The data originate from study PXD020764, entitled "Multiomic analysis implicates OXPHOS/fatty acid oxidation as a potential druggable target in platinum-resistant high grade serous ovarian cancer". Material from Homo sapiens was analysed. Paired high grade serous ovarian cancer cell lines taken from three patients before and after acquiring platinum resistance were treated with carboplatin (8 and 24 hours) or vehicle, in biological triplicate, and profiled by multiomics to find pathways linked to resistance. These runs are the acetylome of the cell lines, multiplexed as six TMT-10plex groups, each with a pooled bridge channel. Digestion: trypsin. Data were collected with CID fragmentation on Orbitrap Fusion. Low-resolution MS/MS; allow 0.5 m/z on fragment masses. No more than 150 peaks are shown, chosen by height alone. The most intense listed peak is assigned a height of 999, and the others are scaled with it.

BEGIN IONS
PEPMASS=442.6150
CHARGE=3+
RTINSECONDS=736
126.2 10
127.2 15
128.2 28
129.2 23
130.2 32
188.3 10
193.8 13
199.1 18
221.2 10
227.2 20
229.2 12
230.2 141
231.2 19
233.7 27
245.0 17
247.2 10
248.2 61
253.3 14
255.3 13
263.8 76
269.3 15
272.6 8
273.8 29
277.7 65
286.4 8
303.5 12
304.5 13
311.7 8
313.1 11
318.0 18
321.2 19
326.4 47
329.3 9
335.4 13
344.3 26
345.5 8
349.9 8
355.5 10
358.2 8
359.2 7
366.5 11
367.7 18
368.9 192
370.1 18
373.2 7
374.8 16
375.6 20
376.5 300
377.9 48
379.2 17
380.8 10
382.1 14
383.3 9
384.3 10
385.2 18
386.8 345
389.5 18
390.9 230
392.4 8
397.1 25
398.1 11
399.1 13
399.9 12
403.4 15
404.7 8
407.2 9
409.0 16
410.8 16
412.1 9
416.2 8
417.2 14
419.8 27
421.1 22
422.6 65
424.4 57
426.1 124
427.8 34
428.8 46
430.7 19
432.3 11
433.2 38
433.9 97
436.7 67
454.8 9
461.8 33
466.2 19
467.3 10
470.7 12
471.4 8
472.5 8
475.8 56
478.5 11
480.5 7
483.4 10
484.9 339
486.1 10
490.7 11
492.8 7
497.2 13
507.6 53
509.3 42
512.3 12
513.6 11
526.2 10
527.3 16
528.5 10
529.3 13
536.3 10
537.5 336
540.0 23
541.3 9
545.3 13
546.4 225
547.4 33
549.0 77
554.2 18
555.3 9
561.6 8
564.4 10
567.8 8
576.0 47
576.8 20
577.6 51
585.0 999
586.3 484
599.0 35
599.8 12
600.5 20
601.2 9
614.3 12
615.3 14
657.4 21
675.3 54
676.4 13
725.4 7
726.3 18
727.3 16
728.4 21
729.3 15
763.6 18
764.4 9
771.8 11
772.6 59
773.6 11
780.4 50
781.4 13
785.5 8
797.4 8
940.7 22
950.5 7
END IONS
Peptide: [+229.1629]-RPAPEK[+42.0106]K[+229.1629]
ID confidence: 0.99
Other candidates: nothing close
Molecular formula: C54[13C]8H106N14[15N]2O15 | Theoretical neutral mass: 1324.8233 Da | Error: -0.1 ppm | Share of listed intensity explained: 22% | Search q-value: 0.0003 | Protein: Death-inducer obliterator 1 (DIDO1, Q9BTC0) | Species: Homo sapiens | Observed mass: 1324.823 Da | Order not fixed by the main ion series: P2-A3
Assignments: y4^2 at 386.8, y1 at 376.5, b5^2 at 390.9, y2 at 546.4, y4 at 772.6, b6^2 at 475.8, y3 at 675.3, b5 at 780.4, b4^2 at 326.4, y2+i at 547.4, y6 at 940.7, y3-H2O at 657.4, y3+i at 676.4, b5+i at 781.4, y4+i at 773.6